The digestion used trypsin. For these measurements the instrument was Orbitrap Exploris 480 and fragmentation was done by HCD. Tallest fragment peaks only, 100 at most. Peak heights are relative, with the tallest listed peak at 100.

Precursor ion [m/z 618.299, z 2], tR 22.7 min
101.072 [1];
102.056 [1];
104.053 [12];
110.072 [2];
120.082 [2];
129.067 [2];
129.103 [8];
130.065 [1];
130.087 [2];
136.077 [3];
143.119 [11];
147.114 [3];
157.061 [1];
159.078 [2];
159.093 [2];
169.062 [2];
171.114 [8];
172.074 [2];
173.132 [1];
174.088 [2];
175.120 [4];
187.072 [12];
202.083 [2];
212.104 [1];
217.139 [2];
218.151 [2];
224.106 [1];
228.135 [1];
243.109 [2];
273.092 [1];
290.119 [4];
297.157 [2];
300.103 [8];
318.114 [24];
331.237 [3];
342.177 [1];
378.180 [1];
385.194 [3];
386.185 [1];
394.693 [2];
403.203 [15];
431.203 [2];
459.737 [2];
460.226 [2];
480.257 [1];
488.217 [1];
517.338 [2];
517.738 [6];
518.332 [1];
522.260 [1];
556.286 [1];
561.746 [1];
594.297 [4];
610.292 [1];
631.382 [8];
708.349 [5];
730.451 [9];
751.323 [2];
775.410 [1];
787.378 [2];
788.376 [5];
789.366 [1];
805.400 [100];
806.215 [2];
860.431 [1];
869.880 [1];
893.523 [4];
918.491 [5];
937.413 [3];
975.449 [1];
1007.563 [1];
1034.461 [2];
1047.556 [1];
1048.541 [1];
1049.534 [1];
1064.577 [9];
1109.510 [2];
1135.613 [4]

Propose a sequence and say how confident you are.
EGMIPNNTGFR
Assignment confidence: 99%

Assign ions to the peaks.
ion	m/z
y1 +R	175.120
y4 +TGF	480.257
y5 +N	594.297
y6 +N	708.349
y7 +P	805.400
y7^2	403.203
y8 +I	918.491
y8^2	459.737
y9 +M	1049.534
b2 +EG	187.072
b3 +M	318.114
b4 +I	431.203
y7-18	787.378
y7-17	788.376
y7-17^2	394.693
b2-18	169.062
b3-18	300.103
a1	102.056
a2	159.078
a3	290.119
int(PN)	212.104
immonium M	104.053
immonium F	120.082
Probably mixed in: VAGNYVNSVLAK (2+, m/z 617.85): y1 147.114, b2 171.114, y2 218.151, b3 228.135, y3 331.237, b4 342.177, y5 517.338, y6 631.382, y7 730.451, y9 1007.563, y10 1064.577, y11 1135.613